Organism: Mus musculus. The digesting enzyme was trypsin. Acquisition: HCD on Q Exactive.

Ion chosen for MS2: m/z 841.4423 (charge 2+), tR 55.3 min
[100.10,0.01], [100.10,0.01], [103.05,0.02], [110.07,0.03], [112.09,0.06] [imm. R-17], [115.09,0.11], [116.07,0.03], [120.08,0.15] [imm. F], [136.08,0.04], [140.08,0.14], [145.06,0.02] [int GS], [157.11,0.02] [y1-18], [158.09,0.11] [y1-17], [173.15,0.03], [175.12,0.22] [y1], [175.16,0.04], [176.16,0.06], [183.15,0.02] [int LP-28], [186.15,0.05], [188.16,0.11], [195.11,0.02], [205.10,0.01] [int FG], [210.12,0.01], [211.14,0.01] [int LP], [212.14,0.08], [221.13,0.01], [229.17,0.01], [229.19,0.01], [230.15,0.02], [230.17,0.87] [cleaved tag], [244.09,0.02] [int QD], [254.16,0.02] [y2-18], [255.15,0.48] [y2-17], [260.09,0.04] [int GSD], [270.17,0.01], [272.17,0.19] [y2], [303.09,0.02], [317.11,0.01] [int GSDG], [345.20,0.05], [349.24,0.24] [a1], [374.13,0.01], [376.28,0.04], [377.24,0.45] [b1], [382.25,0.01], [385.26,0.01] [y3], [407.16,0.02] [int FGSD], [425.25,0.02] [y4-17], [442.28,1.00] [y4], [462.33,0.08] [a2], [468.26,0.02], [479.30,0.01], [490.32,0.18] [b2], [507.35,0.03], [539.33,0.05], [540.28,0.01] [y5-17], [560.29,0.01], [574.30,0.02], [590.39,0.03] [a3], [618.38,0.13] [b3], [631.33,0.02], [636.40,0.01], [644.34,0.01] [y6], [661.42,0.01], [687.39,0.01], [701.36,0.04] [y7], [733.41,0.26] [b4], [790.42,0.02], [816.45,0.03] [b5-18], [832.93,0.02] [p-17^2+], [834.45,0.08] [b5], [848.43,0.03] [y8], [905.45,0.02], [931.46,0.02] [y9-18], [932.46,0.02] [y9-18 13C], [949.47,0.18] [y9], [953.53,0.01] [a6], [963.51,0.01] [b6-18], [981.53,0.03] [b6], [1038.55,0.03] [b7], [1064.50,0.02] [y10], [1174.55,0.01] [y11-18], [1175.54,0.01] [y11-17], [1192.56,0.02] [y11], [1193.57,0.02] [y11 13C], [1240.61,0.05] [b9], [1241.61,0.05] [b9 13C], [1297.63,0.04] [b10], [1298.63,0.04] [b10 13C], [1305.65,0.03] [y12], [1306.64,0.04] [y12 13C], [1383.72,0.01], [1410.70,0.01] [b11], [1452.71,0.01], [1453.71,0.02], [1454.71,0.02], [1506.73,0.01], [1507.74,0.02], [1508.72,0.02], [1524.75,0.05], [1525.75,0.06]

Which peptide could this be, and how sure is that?
1) (+229.16)-FLQDTFGSDGLPR 0.99